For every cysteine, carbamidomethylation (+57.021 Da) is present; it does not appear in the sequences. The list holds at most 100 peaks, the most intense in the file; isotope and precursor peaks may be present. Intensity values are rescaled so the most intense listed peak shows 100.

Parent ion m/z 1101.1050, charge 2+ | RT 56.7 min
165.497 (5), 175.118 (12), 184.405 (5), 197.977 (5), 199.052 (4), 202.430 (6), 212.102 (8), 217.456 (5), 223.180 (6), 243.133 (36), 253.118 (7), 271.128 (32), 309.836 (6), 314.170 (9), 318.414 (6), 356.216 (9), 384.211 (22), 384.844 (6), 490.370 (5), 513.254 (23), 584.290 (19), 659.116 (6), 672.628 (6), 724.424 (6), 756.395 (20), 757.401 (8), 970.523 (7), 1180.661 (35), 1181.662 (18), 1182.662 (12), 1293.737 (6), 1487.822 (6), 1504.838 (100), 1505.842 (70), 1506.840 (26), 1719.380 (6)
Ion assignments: 175.118 -> y1 +R, 756.395 -> y7, 970.523 -> y9 +TL, 1180.661 -> y11 +PI, 1293.737 -> y12 +L, 1504.838 -> y14 +PN, 271.128 -> b2 +(ac)-DL, 384.211 -> b3 +I, 513.254 -> b4 +E, 584.290 -> b5 +A, 1487.822 -> y14-17, 253.118 -> b2-18, 243.133 -> a2, 356.216 -> a3, 212.102 -> internal PN, 314.170 -> internal IEA, 757.401 -> y7+i, 1181.662 -> y11+i, 1182.662 -> y11+2i, 1505.842 -> y14+i, 1506.840 -> y14+2i
Suggested sequence: (ac)-DLIEAIPNLPITLPANELGR
Conf.: probable, 85%
Close rivals: anything else - outside chance, 15%
Theoretical neutral mass: 2200.2103 Da | Error: -6.8 ppm | Matched intensity: 85% | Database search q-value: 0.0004 | Species: Flavobacterium johnsoniae | Neutral mass: 2200.195 Da | Order taken from the database: D1-L2, P7-N8, P10-I11, T12-L13, P14-G19

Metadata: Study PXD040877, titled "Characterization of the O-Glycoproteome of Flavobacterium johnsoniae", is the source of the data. Sample species: Flavobacterium johnsoniae UW101. Protein digestion was performed with trypsin. The data come from Orbitrap Fusion Lumos.